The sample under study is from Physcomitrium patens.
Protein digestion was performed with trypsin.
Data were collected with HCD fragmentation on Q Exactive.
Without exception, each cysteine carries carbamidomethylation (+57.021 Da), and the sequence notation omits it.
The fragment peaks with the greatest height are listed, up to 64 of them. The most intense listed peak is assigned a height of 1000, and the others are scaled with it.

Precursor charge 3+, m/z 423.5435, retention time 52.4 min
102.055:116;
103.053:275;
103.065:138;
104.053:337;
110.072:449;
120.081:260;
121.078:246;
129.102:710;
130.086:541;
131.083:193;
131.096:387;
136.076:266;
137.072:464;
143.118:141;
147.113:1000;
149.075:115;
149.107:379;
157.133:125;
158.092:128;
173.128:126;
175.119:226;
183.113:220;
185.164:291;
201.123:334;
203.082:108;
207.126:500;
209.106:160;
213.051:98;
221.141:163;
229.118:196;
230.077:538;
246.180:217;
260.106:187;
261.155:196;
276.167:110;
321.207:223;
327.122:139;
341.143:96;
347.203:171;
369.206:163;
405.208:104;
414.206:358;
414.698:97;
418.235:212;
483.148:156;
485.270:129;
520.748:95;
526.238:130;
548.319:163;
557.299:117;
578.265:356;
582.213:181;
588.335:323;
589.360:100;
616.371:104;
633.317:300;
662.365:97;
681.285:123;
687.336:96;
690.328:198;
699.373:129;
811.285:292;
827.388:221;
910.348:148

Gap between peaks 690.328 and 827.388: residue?
Delta = 137.060; match: histidine (H) (residue mass 137.059).

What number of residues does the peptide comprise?
Residues: 11.

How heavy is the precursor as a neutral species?
In daltons, 1267.609, from (m/z − 1.00728) × 3.

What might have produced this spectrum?
LDNVHDDDVVK - firm

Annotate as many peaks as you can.
110.072 → H immonium
129.102 → y(1)-H2O
130.086 → y(1)-NH3
147.113 → y(1)
173.128 → y(3)^2+
201.123 → a(2)
229.118 → b(2)
246.180 → y(2)
483.148 → internal HDDD
520.748 → y(9)^2+
578.265 → y(10)^2+
690.328 → y(6)
827.388 → y(7)

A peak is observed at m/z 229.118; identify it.
The identity of the m/z 229.118 peak is b(2): the first 2 residues (LD), charge 1+.

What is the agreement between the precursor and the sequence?
The deviation from the calculated m/z of 423.5421 is +3.3 ppm.

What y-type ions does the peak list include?
y1, y2, y3, y6, y7, y9 and y10.

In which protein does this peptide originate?
Ribulose bisphosphate carboxylase/oxygenase activase, chloroplastic (LOC112290569, A9RES5), residues 321 to 331.